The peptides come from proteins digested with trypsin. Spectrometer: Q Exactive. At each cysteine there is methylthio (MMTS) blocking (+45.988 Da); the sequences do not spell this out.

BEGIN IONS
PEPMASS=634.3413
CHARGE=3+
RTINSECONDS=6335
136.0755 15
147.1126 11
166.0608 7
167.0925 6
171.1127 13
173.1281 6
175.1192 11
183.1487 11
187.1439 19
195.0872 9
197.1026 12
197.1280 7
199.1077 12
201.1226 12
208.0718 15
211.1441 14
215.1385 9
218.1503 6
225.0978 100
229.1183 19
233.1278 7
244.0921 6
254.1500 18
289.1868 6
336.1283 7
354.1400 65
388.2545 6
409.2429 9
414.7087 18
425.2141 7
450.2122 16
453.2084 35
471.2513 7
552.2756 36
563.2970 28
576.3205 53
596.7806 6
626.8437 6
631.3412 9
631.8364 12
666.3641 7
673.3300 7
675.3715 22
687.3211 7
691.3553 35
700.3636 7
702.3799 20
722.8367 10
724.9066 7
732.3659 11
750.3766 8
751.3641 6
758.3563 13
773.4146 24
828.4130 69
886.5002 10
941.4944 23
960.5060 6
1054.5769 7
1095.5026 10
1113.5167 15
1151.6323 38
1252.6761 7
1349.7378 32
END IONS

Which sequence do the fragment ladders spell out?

Neutral mass 1900.002 Da (precursor m/z 634.3413, 3+).

The y ions, taken from the C-terminus, build up from water plus a proton (19.018):
y1 175.1192: +156.1014 = R
y? 450.2122: +275.0930 = perhaps M(+15.99) + Q (order unknown)
y? 563.2970: +113.0848 = L/I
y? 691.3553: +128.0583 = Q
y? 828.4130: +137.0577 = H
y? 941.4944: +113.0814 = L/I
y? 1054.5769: +113.0825 = L/I
y? 1151.6323: +97.0554 = P
y? 1252.6761: +101.0438 = T
y? 1349.7378: +97.0617 = P
From the last y ion to the intact peptide (MH+): 551.27 = a stretch of undetermined residues

The b series goes from the N-terminus, and its starting value is a proton (1.007):
b2 225.0978: +224.0905 = perhaps H + S (order unknown)
b3 354.1400: +129.0422 = E
b4 453.2084: +99.0684 = V
b5 552.2756: +99.0672 = V
b7 750.3766: +198.1010 = perhaps P + T (order unknown)
b9 960.5060: +210.1294 = perhaps L/I + P (order unknown)

From these steps alone: <gap 224.0905>EVVPTPLLHQL<gap 275.0930>R. Each L may be isoleucine.

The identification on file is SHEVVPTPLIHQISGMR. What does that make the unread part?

The gap of 224.0905 is SH, calculated 224.091.
The gap of 275.0930 is SGM, calculated 275.094.
Whole peptide: calculated 1899.999 Da, measured 1900.002.

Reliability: 0.99
Peak labels:
171.1127,int PT-CO
173.1281,int IS-CO
175.1192,y1+
183.1487,int PL-CO
197.1026,a2+
197.1280,int VP
199.1077,int PT
201.1226,int IS
211.1441,int PL
225.0978,b2+
229.1183,int EV
336.1283,b3-H2O+
354.1400,b3+
409.2429,int PTPL
414.7087,y7++
425.2141,a4+
450.2122,y4+
453.2084,b4+
471.2513,y8++
552.2756,b5+
563.2970,y5+
576.3205,y10++
626.8437,y11++
666.3641,y12-H2O++
675.3715,y12++
691.3553,y6+
724.9066,y13++
732.3659,b7-H2O+
750.3766,b7+
828.4130,y7+
941.4944,y8+
960.5060,b9+
1054.5769,y9+
1151.6323,y10+
1252.6761,y11+
1349.7378,y12+